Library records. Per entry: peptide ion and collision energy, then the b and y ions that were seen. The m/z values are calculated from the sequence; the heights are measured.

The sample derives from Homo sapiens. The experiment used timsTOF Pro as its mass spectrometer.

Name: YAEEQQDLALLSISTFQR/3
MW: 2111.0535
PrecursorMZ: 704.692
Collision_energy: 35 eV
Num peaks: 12
419.725 706 y7 2+
450.246 281 y3
551.294 752 y4
638.326 448 y5
746.412 52 y13 2+
751.410 999 y6
838.442 936 y7
864.337 655 b7
951.526 276 y8
977.421 425 b8
1048.458 827 b9
1064.610 149 y9

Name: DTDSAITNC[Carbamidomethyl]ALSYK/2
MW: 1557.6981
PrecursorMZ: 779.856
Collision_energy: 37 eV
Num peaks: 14
332.109 591 b3
397.208 999 y3
419.141 741 b4
490.178 578 b5
510.292 347 y4
603.262 517 b6
704.310 299 b7
741.360 469 y6
855.403 530 y7
956.451 720 y8
1069.535 408 y9
1140.572 469 y10
1249.536 340 b12
1342.631 435 y12

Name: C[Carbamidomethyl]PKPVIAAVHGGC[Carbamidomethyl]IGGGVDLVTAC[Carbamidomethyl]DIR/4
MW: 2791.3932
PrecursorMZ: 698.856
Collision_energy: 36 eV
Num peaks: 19
288.203 395 y2
386.186 290 b3
563.261 771 y4
565.811 641 b11 2+
634.298 549 y5
674.337 574 b13 2+
695.391 666 b6
730.879 999 b14 2+
735.345 728 y6
766.428 555 b7
803.390 814 y15 2+
816.411 555 b17 2+
834.414 654 y7
923.459 450 b19 2+
936.534 635 b9
947.498 438 y8
980.001 382 b20 2+
1062.525 401 y9
1073.592 290 b10

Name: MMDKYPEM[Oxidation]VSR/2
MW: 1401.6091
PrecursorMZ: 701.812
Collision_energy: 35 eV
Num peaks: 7
378.115 440 b3
508.255 386 y4
637.297 284 y5
669.273 360 b5
734.350 533 y6
897.413 999 y7
1140.535 391 y9

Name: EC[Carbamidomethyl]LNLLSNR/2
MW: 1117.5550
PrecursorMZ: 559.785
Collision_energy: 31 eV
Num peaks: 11
289.162 279 y2
290.081 576 b2
376.194 999 y3
403.165 347 b3
489.278 481 y4
517.208 270 b4
602.362 274 y5
630.292 369 b5
716.405 144 y6
829.489 481 y7
989.520 270 y8

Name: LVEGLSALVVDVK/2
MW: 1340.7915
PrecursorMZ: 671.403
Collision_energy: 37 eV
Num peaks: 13
213.160 567 b2
399.224 349 b4
460.277 532 y4
512.308 384 b5
559.345 455 y5
599.340 550 b6
670.377 473 b7
672.429 633 y6
743.466 479 y7
830.498 408 y8
943.582 461 y9
1000.604 999 y10
1129.646 875 y11

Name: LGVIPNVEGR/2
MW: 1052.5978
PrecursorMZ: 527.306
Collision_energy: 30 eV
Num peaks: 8
270.181 65 b3
460.251 64 y4
574.294 79 y5
671.347 999 y6
693.429 82 b7
784.431 69 y7
883.500 49 y8
940.521 120 y9

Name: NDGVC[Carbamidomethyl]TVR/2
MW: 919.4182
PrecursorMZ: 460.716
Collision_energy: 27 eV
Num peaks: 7
274.187 999 y2
287.099 673 b3
375.235 787 y3
535.266 635 y4
634.334 337 y5
691.356 662 y6
806.383 288 y7

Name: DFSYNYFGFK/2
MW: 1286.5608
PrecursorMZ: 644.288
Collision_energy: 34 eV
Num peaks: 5
498.271 213 y4
661.334 417 y5
775.377 427 y6
938.441 446 y7
1025.473 999 y8

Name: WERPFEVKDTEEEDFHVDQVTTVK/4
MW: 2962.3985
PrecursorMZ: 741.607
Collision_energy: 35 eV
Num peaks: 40
246.181 217 y2
347.229 280 y3
423.201 225 b6 2+
448.277 160 y4
472.230 220 b3
472.735 354 b7 2+
513.783 303 y9 2+
547.345 305 y5
569.283 237 b4
587.317 976 y10 2+
594.296 599 b9 2+
644.820 414 b10 2+
644.830 303 y11 2+
675.404 251 y6
709.341 294 b11 2+
716.352 268 b5
773.862 257 b12 2+
773.873 342 y13 2+
790.430 280 y7
838.384 288 b13 2+
838.394 400 y14 2+
845.394 711 b6
888.918 228 y15 2+
889.499 685 y8
895.897 565 b14 2+
944.462 999 b7
946.431 571 y16 2+
969.431 388 b15 2+
1010.479 240 y17 2+
1026.558 342 y9
1037.961 303 b16 2+
1072.557 168 b8
1087.495 200 b17 2+
1145.008 283 b18 2+
1173.626 280 y10
1209.038 205 b19 2+
1258.572 214 b20 2+
1288.653 220 y11
1417.675 140 b11
1417.696 245 y12